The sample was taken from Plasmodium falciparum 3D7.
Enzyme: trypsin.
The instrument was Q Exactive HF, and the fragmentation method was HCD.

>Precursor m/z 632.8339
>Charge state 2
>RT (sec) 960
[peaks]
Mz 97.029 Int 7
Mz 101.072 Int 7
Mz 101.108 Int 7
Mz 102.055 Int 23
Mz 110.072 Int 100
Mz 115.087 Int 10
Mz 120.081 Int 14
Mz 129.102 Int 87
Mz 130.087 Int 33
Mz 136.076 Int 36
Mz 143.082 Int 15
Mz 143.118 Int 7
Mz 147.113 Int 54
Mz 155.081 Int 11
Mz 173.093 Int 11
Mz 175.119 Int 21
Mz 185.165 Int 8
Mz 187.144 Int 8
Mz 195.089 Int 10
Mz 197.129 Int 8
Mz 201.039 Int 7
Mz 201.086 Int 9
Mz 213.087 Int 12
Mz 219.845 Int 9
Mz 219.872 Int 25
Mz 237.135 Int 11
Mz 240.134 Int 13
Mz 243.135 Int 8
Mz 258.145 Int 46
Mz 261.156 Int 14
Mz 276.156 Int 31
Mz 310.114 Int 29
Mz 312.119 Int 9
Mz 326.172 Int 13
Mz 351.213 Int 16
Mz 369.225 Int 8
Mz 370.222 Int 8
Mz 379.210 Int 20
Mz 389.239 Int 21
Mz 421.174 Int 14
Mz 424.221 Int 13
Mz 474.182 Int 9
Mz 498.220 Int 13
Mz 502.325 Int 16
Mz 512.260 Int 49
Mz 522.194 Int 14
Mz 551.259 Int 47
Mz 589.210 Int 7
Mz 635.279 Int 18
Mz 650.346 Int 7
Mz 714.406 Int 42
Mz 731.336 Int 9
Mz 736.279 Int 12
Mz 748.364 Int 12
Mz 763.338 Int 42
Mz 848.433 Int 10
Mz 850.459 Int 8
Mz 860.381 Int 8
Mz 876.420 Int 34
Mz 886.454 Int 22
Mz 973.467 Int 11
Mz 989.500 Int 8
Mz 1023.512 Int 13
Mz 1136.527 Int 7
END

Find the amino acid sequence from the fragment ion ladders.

The precursor's neutral mass is 1263.653 Da, given m/z 632.8339 and charge 2+.

Reading from the C-terminal end, the y series starts at water plus a proton (19.018):
y1 147.113: +128.095 = K
y2 276.156: +129.043 = E
y3 389.239: +113.083 = L/I
y4 502.325: +113.086 = L/I
y6 714.406: +212.081 = tentatively D + P, order unknown
y8 886.454: +172.048 = tentatively D + G, order unknown
y9 1023.512: +137.058 = H
Subtract the last y ion from the whole peptide (MH+): 241.15 = tentatively L/I + Q, order unknown

From a start of one proton (1.007), the b ions read from the N-terminal end:
b2 143.082: +142.075 = perhaps A + A
b4 379.210: +236.128 = tentatively H + V, order unknown
b6 551.259: +172.049 = tentatively D + G, order unknown
b8 763.338: +212.079 = tentatively D + P, order unknown
b9 876.420: +113.082 = L/I
b10 989.500: +113.080 = L/I
MH+ less water exceeds the last b ion by 257.15, corresponding to tentatively E + K, or R + T, order unknown

The complement of y 1023.512 lies 99.07 from b 143.082: V

Result: [142.075 Da]VH[172.049 Da][212.079 Da]LLEK, incomplete where a mass is shown. Leu and Ile weigh the same, so both are written L.

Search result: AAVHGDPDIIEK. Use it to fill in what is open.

AA accounts for the 142.075 gap (calc. 142.074).
GD accounts for the 172.049 gap (calc. 172.048).
PD accounts for the 212.079 gap (calc. 212.080).
The whole peptide comes to 1263.646 Da, against 1263.653 measured.

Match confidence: firm
Ions assigned:
101.108	imm K
102.055	imm E
110.072	imm H
115.087	a2+
129.102	y1-H2O+
130.087	y1-NH3+
143.082	b2+
147.113	y1+
195.089	int. HG
213.087	int. DP
237.135	int. VH
243.135	int. IE
258.145	y2-H2O+
276.156	y2+
310.114	int. HGD
326.172	int. PDI
351.213	a4+
379.210	b4+
389.239	y3+
502.325	y4+
512.260	y9++
551.259	b6+
714.406	y6+
763.338	b8+
848.433	a9+
876.420	b9+
886.454	y8+
989.500	b10+
1023.512	y9+